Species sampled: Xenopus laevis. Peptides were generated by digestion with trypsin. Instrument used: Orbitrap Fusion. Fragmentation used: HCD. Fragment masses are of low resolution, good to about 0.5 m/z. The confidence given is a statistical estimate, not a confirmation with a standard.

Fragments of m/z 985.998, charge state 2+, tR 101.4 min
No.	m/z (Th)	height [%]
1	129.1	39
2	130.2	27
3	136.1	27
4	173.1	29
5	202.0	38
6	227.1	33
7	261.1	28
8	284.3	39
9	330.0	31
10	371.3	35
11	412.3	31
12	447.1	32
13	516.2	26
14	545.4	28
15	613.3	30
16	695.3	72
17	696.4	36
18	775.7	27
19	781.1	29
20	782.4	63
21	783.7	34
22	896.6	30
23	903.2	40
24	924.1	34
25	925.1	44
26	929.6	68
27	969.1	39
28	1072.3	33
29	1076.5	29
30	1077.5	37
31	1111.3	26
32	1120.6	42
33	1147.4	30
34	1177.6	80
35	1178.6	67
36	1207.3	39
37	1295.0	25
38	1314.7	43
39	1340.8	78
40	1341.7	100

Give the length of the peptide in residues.
Residue count: 17.

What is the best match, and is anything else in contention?
ATETDIYTFFSPLNPVR (0.99)

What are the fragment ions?
* 371.3 = y3
* 695.3 = y6
* 782.4 = y7
* 929.6 = y8
* 1076.5 = y9
* 1177.6 = y10
* 1340.8 = y11
* 173.1 = b2
* 613.3 = b6-H2O
* 136.1 = imm Y
* 696.4 = y6+i
* 1178.6 = y10+i

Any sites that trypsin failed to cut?
Missed cleavages: none.

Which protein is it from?
Heterogeneous nuclear ribonucleoprotein H1 L homeolog (hnrnph1.L, Q6DD57), residues 288 to 304 (shared; other genes: 2).

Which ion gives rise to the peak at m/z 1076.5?
The ion y9 gives the peak at m/z 1076.5; it corresponds to the last 9 residues (FFSPLNPVR), charge 1+.

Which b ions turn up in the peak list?
b2.